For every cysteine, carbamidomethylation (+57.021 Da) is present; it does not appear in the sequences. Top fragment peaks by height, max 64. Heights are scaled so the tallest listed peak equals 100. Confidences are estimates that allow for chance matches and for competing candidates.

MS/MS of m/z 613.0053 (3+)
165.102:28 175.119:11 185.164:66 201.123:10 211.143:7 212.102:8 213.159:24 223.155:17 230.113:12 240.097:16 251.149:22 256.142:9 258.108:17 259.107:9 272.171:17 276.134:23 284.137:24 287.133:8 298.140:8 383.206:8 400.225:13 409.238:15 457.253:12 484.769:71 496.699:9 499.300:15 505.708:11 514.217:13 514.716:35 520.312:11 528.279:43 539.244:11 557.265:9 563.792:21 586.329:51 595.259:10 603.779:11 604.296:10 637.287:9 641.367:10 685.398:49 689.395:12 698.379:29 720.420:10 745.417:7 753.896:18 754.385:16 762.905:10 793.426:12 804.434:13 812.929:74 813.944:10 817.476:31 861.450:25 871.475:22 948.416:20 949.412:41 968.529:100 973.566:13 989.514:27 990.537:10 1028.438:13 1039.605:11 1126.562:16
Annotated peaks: y1 +R = 175.119, y2 +P = 272.171, y4 +AN = 457.253, y5 +A = 528.279, y6 +L = 641.367, y7 +Y = 804.434, y8 +G = 861.450, y9 +Q = 989.514, y10 +H = 1126.562, y10²⁺ = 563.792, y13²⁺ +GLV = 698.379, y15²⁺ +TQ = 812.929, b2 +LV = 213.159, y14-NH3²⁺ = 753.896, a2 = 185.164, int. TQG = 287.133
Candidates, best first:
  LVTQGLVHQGYLAANPR [high, 99%]
Elemental formula: C82H133N25O23 | Theoretical neutral mass: 1836.0006 Da | Precursor mass error: -3.6 ppm | Cleavages seen: 11 of 16 | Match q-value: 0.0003 | Protein match: OCIA domain containing 2 (Ociad2, G3IEB3) | Residues: 64-80 | Precursor neutral mass: 1835.994 Da | Termini: one end was not made by the enzyme | Order not shown by the fragments: L1-V2, T3-Q4, G5-V7, A14-N15

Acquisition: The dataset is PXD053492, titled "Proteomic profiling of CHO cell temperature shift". This one is from Cricetulus griseus. For digestion, trypsin was used. Data were collected with HCD fragmentation on Orbitrap Eclipse.